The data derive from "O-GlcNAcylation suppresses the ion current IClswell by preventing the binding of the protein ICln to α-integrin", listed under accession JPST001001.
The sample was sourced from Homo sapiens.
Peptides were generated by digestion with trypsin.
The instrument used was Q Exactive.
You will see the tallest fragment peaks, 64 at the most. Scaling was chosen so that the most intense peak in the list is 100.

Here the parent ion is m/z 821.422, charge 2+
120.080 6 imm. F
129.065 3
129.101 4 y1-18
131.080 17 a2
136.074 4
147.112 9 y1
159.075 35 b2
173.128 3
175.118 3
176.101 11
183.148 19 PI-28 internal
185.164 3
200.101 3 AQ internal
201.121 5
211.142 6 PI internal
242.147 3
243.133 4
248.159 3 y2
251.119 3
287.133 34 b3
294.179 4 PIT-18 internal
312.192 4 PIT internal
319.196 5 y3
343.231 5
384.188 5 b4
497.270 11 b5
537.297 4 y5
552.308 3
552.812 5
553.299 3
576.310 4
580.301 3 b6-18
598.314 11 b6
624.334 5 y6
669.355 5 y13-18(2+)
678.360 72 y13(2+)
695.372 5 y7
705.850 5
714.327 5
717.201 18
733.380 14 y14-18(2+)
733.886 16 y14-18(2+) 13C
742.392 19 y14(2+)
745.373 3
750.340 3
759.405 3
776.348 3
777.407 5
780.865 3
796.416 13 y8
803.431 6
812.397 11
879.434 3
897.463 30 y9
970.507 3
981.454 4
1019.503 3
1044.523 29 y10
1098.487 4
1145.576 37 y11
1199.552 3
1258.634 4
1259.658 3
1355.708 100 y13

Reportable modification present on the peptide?
No, nothing to report.

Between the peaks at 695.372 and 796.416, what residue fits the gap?
Observed difference: 101.044. Matching residue: threonine (T). Residue mass: 101.048.

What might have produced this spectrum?
SAQPITFTTASFAATK - almost certain

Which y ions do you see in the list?
y1, y2, y3, y5, y6, y7, y8, y9, y10, y11, y13 and y14.

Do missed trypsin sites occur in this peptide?
Missed cleavages: none.

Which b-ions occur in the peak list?
b2, b3, b4, b5 and b6.